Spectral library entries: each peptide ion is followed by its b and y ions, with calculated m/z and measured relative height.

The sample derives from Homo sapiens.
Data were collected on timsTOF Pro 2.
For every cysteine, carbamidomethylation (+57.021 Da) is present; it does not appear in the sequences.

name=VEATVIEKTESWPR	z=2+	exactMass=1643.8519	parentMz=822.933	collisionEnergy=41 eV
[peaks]
1244.66, 26% "y10"
1145.59, 37% "y9"
1032.51, 55% "y8"
674.33, 11% "y5"
613.36, 40% "b6"
545.28, 38% "y4"
500.27, 100% "b5"
458.25, 11% "y3"
401.20, 48% "b4"
300.16, 29% "b3"

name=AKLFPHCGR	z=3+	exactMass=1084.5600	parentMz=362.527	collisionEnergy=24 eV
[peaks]
773.35, 30% "y6"
626.28, 20% "y5"
529.23, 6% "y4"
392.17, 30% "y3"
265.12, 61% "y4++"
232.14, 100% "y2"

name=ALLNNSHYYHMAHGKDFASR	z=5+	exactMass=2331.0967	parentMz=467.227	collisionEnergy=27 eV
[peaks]
1256.60, 21% "y11"
1119.54, 43% "y10"
988.50, 23% "y9"
917.46, 66% "y8"
860.39, 58% "y14++"
791.86, 24% "y13++"
780.40, 48% "y7"
723.38, 22% "y6"
710.33, 49% "y12++"
628.80, 97% "y11++"
595.28, 56% "y5"
560.27, 60% "y10++"
494.75, 100% "y9++"
480.26, 68% "y4"
459.23, 27% "y8++"
390.70, 57% "y7++"
333.19, 56% "y3"

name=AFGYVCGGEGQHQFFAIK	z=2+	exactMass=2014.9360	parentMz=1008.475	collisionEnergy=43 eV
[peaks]
1577.75, 39% "y14"
1538.65, 16% "b14"
1478.68, 15% "y13"
1318.65, 15% "y12"
1261.63, 58% "y11"
1075.57, 67% "y9"
941.38, 18% "b9"
890.49, 30% "y7"
753.43, 61% "y6"
698.30, 37% "b6"
625.37, 58% "y5"
538.27, 58% "b5"
478.30, 100% "y4"
439.20, 63% "b4"
331.23, 40% "y3"
276.13, 51% "b3"
260.20, 60% "y2"

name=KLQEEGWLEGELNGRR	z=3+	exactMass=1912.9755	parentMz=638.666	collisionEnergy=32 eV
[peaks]
1113.56, 59% "b9"
893.45, 36% "y15++"
836.91, 16% "y14++"
772.88, 63% "y13++"
744.41, 14% "y6"
708.35, 33% "y12++"
643.83, 45% "y11++"
401.22, 57% "y7++"
388.24, 100% "y3"

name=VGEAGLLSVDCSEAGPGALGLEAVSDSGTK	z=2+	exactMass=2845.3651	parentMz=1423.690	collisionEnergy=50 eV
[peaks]
1670.77, 16% "b18"
1658.82, 41% "y18"
1458.74, 16% "y16"
1063.53, 41% "y11"
826.47, 52% "b9"
640.37, 100% "b7"
594.27, 43% "y6"

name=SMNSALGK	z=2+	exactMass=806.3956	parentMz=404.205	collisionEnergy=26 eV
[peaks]
589.33, 53% "y6"
475.29, 100% "y5"
388.26, 39% "y4"
317.22, 51% "y3"
204.13, 45% "y2"

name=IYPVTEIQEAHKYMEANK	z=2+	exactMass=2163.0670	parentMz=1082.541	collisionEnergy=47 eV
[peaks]
1409.74, 22% "b12"
1348.63, 48% "y11"
1220.57, 12% "y10"
1091.53, 16% "y9"
1073.55, 27% "b9"
1020.49, 100% "y8"
944.51, 13% "b8"
883.43, 48% "y7"
816.45, 31% "b7"
703.37, 46% "b6"
592.28, 29% "y5"